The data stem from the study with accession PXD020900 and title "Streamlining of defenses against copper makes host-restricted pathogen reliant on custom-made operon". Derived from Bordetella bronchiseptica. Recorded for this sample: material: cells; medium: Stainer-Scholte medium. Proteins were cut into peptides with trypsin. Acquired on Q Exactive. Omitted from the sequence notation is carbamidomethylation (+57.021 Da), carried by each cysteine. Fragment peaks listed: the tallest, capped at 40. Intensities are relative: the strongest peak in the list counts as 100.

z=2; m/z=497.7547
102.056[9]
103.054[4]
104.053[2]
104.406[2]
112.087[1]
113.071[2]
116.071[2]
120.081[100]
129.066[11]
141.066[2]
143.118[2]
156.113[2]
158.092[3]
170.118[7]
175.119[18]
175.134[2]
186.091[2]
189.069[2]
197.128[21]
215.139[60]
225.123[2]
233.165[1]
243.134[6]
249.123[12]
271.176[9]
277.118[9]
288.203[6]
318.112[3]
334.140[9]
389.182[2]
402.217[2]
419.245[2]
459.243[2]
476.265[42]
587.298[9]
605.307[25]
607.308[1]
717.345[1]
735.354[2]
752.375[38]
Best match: EIFEGMIR
Assignment confidence: 99%
Alternative assignments: none
Modifications: none; Intensity explained: 86%; Backbone bonds with an ion: 6 of 7; Stretches of unproven order: E1-I2
Peak assignments:
102.056  a1+
104.053  immonium M
112.087  immonium R-NH3
120.081  immonium F
158.092  y1-NH3+
175.119  y1+
189.069  internal-GM
215.139  a2+
225.123  b2-H2O+
243.134  b2+
249.123  internal-FE-CO
271.176  y2-NH3+
277.118  internal-FE
288.203  y2+
318.112  internal-EGM
334.140  internal-FEG
402.217  y3-NH3+
419.245  y3+
459.243  y4-NH3+
476.265  y4+
587.298  y5-H2O+
605.307  y5+
735.354  y6-NH3+
752.375  y6+